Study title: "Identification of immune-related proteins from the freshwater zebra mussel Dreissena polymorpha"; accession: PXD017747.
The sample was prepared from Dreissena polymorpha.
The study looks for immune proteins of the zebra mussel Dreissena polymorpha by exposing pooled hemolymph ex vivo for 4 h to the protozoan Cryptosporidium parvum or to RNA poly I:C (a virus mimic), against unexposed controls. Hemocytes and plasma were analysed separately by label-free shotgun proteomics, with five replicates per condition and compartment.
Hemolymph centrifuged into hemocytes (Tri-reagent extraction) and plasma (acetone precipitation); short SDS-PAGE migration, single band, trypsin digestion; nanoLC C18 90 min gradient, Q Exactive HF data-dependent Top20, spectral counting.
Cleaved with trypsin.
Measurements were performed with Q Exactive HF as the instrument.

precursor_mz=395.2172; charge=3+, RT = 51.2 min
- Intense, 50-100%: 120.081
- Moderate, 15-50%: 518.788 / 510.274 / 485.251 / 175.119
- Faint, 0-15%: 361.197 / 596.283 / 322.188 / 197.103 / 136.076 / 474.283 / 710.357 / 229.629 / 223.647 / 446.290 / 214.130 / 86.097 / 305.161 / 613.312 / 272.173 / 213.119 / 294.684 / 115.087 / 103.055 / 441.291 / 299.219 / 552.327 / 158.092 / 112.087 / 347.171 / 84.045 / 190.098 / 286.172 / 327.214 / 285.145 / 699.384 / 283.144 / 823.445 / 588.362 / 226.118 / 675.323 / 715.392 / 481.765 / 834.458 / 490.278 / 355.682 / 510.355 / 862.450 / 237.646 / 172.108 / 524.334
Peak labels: Imm-F at 120.08, y8++ at 518.79, y8-NH3++ at 510.27, y3+ at 485.25, y1+ at 175.12, b3+ at 361.20, y4-NH3+ at 596.28, y2+ at 322.19, Imm-Y at 136.08, b4+ at 474.28, y5+ at 710.36, a4+ at 446.29, internal GR at 214.13, Imm-L/I at 86.10, y2-NH3+ at 305.16, y4+ at 613.31, y1-NH3+ at 158.09, Imm-R-NH3 at 112.09, y5-NH3++ at 347.17, Imm-Q-NH3 at 84.05, b5++ at 286.17, internal GRL at 327.21, b6+ at 699.38, y6+ at 823.45, internal PQ at 226.12, y7-NH3++ at 481.77, a7+ at 834.46, y7++ at 490.28, y5++ at 355.68, b7+ at 862.45, b4++ at 237.65
Peptide: FGRLPQYFR [firm]
Precursor mass error: -0.0 ppm
Share of listed intensity explained: 80%
Backbone bonds with an ion: 8 of 8
Protein match: Maltase (DPMN_083432, A0A9D3Y8W0)
Location: 461-469
Species: Dreissena polymorpha
Measured neutral mass: 1182.630 Da
Order taken from the database: none